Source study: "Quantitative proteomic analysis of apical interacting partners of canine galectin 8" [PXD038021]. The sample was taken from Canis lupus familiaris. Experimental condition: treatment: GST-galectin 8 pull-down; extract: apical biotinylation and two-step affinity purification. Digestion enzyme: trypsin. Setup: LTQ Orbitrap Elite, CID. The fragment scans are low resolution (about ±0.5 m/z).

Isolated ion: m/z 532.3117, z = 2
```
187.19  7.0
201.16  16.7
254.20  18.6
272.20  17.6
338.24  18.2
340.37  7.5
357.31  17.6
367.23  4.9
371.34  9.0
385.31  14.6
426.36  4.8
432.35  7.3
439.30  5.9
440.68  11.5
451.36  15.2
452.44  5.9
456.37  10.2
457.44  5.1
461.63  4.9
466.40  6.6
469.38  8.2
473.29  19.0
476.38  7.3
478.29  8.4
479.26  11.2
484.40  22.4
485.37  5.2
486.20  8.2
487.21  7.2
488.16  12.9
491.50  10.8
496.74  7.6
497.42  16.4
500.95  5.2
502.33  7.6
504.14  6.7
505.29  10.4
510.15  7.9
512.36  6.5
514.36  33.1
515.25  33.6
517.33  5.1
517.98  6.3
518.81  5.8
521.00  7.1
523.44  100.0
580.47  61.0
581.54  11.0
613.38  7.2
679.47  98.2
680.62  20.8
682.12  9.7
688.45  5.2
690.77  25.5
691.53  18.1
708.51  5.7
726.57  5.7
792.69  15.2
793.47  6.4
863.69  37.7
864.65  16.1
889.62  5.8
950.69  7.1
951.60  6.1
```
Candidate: KLELEIYR
Reliability: 0.50
Competing matches: none found
Measured neutral mass: 1062.609 Da
Ions assigned:
```
187.19  7.0 "?"
201.16  16.7 "?"
254.20  18.6 "?"
272.20  17.6 "?"
338.24  18.2 "y2"
340.37  7.5 "?"
357.31  17.6 "?"
367.23  4.9 "?"
371.34  9.0 "b3"
385.31  14.6 "?"
426.36  4.8 "?"
432.35  7.3 "?"
439.30  5.9 "?"
440.68  11.5 "?"
451.36  15.2 "y3"
452.44  5.9 "y3 13C"
456.37  10.2 "a4"
457.44  5.1 "?"
461.63  4.9 "?"
466.40  6.6 "b4-H2O"
469.38  8.2 "?"
473.29  19.0 "?"
476.38  7.3 "?"
478.29  8.4 "?"
479.26  11.2 "?"
484.40  22.4 "b4"
485.37  5.2 "b4 13C"
486.20  8.2 "?"
487.21  7.2 "?"
488.16  12.9 "?"
491.50  10.8 "?"
496.74  7.6 "?"
497.42  16.4 "?"
500.95  5.2 "?"
502.33  7.6 "?"
504.14  6.7 "?"
505.29  10.4 "?"
510.15  7.9 "?"
512.36  6.5 "?"
514.36  33.1 "?"
515.25  33.6 "?"
517.33  5.1 "?"
517.98  6.3 "?"
518.81  5.8 "?"
521.00  7.1 "?"
523.44  100.0 "precursor-H2O++"
580.47  61.0 "y4"
581.54  11.0 "y4 13C"
613.38  7.2 "b5"
679.47  98.2 "?"
680.62  20.8 "?"
682.12  9.7 "?"
688.45  5.2 "?"
690.77  25.5 "?"
691.53  18.1 "?"
708.51  5.7 "b6-H2O"
726.57  5.7 "b6"
792.69  15.2 "?"
793.47  6.4 "?"
863.69  37.7 "?"
864.65  16.1 "?"
889.62  5.8 "b7"
950.69  7.1 "?"
951.60  6.1 "?"
```